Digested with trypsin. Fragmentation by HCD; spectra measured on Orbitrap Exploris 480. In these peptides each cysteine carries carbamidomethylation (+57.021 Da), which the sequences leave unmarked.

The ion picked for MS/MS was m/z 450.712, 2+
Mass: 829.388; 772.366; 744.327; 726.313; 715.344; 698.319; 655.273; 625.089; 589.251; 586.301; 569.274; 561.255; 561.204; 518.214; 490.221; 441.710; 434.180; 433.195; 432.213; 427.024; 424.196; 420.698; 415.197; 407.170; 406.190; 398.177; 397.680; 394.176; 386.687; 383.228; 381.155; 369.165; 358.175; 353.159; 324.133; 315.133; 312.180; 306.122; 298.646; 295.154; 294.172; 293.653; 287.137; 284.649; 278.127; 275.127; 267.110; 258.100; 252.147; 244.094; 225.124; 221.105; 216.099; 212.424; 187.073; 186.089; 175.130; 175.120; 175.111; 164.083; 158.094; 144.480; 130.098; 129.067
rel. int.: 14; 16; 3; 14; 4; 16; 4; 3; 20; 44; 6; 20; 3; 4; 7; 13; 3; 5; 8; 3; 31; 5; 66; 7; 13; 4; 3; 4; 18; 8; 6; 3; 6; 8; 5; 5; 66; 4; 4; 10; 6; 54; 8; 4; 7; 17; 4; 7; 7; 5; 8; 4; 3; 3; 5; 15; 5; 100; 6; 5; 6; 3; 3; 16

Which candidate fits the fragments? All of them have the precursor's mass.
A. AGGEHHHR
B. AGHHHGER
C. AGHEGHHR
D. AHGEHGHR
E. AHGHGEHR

Choice A, AGGEHHHR. b and y ions with a match: 15 for A, 7 for B, 9 for C, 6 for D and 6 for E.

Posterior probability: 99%
Assigned peaks:
175.120  y1
312.180  y2
586.301  y4
293.653  y4++
715.344  y5
358.175  y5++
772.366  y6
386.687  y6++
829.388  y7
415.197  y7++
129.067  b2
186.089  b3
315.133  b4
589.251  b6
726.313  b7
294.172  y2-H2O
295.154  y2-NH3
432.213  y3-NH3
569.274  y4-NH3
698.319  y5-NH3
406.190  y7-H2O++
434.180  b5-H2O
158.094  a3
287.137  a4
561.255  a6
441.710  prec-H2O++
187.073  int GE
244.094  int GGE
267.110  int EH
275.127  int HH
306.122  int GEH-H2O
324.133  int GEH
381.155  int GGEH